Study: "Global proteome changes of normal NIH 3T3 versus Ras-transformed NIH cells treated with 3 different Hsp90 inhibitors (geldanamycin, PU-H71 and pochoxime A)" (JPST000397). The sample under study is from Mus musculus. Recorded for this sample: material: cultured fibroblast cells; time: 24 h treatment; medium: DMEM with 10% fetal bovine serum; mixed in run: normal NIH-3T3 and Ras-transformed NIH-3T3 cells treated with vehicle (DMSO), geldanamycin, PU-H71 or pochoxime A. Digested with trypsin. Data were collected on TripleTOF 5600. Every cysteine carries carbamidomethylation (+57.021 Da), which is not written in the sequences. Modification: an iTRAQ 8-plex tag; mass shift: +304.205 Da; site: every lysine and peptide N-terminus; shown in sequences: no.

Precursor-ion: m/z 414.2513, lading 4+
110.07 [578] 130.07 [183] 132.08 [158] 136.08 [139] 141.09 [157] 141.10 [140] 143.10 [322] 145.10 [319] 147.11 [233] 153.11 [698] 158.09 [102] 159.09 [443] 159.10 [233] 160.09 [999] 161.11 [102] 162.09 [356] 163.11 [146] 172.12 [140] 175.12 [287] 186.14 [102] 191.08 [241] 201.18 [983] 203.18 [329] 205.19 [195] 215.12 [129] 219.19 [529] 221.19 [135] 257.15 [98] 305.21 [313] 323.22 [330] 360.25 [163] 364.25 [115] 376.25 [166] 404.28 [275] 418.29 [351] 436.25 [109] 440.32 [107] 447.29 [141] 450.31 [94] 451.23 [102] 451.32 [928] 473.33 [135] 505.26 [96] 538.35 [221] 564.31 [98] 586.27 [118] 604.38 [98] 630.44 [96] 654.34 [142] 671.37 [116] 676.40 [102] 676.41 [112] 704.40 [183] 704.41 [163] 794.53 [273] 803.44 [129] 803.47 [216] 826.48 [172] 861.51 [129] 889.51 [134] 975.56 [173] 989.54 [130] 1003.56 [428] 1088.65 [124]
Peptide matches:
#1 LWRENLSK	very high
Theoretical neutral mass: 1652.9823 Da
Precursor error: -3.8 ppm
Source protein: Coatomer subunit beta' (Copb2, O55029)
Protein positions: 772-779
Taxon: Mus musculus
Peaks accounted for: imm W 159.09; intact tag 305.21; b_1+ 418.29; b_4-H2O++ 436.25; y_1+ 451.32; y_2+ 538.35; b_2+ 604.38; b_4+ 889.51; a_5+ 975.56; b_5+ 1003.56